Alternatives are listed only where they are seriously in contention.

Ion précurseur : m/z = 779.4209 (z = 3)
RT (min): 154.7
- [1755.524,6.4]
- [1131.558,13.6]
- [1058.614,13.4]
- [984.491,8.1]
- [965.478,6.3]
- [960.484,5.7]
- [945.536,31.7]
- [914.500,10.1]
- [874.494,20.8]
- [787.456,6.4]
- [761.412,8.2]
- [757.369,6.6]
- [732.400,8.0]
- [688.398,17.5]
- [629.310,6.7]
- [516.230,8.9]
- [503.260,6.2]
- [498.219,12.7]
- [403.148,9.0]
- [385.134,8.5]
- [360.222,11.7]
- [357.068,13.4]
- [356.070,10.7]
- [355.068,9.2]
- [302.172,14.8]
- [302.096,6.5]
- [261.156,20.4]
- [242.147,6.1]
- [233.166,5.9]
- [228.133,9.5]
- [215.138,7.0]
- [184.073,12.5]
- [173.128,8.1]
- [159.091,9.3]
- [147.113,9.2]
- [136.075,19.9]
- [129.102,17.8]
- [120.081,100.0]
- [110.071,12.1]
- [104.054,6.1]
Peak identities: 120.081 is imm. F; 129.102 is y1-H2O; 147.113 is y1; 215.138 is internal TL; 228.133 is internal IN; 242.147 is internal LGA; 261.156 is y2; 302.096 is b3; 360.222 is y3; 385.134 is b4-H2O; 403.148 is b4; 498.219 is b5-H2O; 516.230 is b5; 629.310 is b6; 688.398 is y6; 757.369 is b8; 787.456 is y7; 874.494 is y8; 945.536 is y9; 984.491 is b10; 1058.614 is y10; 1131.558 is b11
Peptide candidates:
- N(deam)GETLLGAINFFIASVNTLVNK 0.98
Mods: deamidation on N1
Molecular formula: C106H170N26O33
Precursor mass error: -0.6 ppm
Share of listed intensity explained: 67%
Cleavages seen: 15 of 21
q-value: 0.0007
Measured neutral mass: 2335.241 Da
Order not shown by the fragments: N1-E3, G7-A8, I9-N10, N17-L19

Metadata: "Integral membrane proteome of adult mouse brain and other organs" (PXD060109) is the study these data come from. The origin of the sample is Mus musculus. Recorded for this sample: genotype: wild type; material: intestine; extract: integral membrane fraction (carbonate-extracted); time: adult. The peptides result from digestion with trypsin.